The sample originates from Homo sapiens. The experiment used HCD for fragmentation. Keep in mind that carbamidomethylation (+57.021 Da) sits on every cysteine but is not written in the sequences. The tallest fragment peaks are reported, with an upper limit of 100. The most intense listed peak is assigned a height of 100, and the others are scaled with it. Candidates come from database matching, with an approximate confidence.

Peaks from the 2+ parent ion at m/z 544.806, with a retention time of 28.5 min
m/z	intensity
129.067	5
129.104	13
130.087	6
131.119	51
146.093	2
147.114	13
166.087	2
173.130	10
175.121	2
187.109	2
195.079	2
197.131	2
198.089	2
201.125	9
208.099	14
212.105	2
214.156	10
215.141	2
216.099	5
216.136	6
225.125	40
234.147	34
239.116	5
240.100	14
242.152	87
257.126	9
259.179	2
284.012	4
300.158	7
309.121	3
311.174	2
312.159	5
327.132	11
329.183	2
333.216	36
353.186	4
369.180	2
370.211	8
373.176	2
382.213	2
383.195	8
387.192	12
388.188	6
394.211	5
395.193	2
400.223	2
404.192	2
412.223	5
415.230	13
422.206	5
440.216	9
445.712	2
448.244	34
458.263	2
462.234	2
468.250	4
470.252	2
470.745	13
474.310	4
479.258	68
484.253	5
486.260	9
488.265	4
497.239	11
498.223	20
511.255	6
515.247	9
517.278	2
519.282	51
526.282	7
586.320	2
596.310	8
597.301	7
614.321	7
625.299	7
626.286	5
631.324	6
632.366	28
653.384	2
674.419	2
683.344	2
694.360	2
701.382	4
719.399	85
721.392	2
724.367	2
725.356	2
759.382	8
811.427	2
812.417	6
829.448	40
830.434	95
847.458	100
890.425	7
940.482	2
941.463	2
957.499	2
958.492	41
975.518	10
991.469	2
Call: IQQSLADVSK [almost certain]
Elemental formula: C46H81N13O17
Explained intensity: 73%
Backbone bonds with an ion: 9 of 9
Neutral mass: 1087.597 Da
Annotation: 129.10 = y1-H2O; 130.09 = y1-NH3; 147.11 = y1; 173.13 = int. SL-CO; 187.11 = int. VS; 198.09 = int. QS-H2O; 201.13 = int. SL; 214.16 = a2; 216.10 = int. QS; 216.14 = y2-H2O; 225.13 = b2-NH3; 234.15 = y2; 242.15 = b2; 257.13 = int. QQ; 300.16 = int. LAD; 311.17 = int. QSL-H2O; 329.18 = int. QSL; 333.22 = y3; 353.19 = b3-NH3; 370.21 = b3; 373.18 = int. ADVS; 387.19 = int. SLAD; 400.22 = int. QSLA; 415.23 = y8-H2O²⁺; 440.22 = b4-NH3; 448.24 = y4; 479.26 = y9-H2O²⁺; 488.27 = y9²⁺; 519.28 = y5; 632.37 = y6; 701.38 = y7-H2O; 719.40 = y7; 829.45 = y8-H2O; 830.43 = y8-NH3; 847.46 = y8; 957.50 = y9-H2O; 958.49 = y9-NH3; 975.52 = y9